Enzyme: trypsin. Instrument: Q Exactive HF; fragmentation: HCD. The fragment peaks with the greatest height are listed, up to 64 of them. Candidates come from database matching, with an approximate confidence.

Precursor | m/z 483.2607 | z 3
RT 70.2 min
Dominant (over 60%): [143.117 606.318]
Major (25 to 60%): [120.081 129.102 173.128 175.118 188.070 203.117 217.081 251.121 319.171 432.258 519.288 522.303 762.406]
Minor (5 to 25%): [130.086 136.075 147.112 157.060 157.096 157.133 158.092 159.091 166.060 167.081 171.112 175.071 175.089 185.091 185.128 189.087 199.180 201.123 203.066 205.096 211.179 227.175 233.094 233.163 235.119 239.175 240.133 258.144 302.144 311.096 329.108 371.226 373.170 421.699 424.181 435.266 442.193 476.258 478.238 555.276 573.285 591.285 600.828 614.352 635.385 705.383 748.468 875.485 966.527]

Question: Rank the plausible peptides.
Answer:
1. SDGSLLLGVSSLSGR (confidence 99%)

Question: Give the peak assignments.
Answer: 175.118 y1, 319.171 y3, 432.258 y4, 519.288 y5, 606.318 y6, 705.383 y7, 762.406 y8, 875.485 y9, 203.066 b2, 573.285 b6, 158.092 y1-NH3, 302.144 y3-NH3, 614.352 y13-H2O++, 329.108 b4-H2O, 442.193 b5-H2O, 555.276 b6-H2O, 175.071 a2, 240.133 GSL-H2O internal, 258.144 GSL internal, 371.226 GSLL internal, 373.170 DGSL internal